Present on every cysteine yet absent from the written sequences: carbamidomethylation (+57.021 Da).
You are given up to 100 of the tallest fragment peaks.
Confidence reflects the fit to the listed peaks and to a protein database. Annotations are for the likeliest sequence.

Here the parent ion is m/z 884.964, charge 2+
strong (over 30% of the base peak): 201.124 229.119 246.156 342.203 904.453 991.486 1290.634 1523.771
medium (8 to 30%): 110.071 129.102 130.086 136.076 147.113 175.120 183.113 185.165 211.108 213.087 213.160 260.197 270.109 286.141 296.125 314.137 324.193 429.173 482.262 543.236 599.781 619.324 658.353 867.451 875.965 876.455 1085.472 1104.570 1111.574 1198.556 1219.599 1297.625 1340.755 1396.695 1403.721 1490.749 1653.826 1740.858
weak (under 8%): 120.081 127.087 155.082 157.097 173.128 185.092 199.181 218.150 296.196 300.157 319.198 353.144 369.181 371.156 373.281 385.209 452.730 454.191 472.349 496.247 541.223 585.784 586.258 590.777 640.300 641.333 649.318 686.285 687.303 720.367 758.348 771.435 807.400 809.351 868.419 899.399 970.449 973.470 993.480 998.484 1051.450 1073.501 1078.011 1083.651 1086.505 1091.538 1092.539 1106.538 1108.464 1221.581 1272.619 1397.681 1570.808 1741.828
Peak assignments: [(246.156, "y2"), (1523.771, "b14"), (429.173, "b3"), (1340.755, "y13"), (175.120, "y1"), (875.965, "parent-H2O(2+)"), (876.455, "parent-NH3(2+)"), (658.353, "y6"), (1111.574, "b10"), (1570.808, "y15"), (771.435, "y7"), (998.484, "b9"), (641.333, "y6-NH3")]
First choice: [Acetyl]-RDDGTGQLLLPLSDAR (confidence 35%)

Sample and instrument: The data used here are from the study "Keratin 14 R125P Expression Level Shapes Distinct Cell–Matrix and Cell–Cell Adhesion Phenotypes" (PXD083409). The sample under study is from Homo sapiens. Sample details: material: integrin adhesion complexes from keratinocytes; time: 72 h culture; extract: DTBP-crosslinked integrin adhesion complex isolation, in-gel trypsin digestion. Digestion was done with trypsin. Mass spectrometer: Q Exactive HF.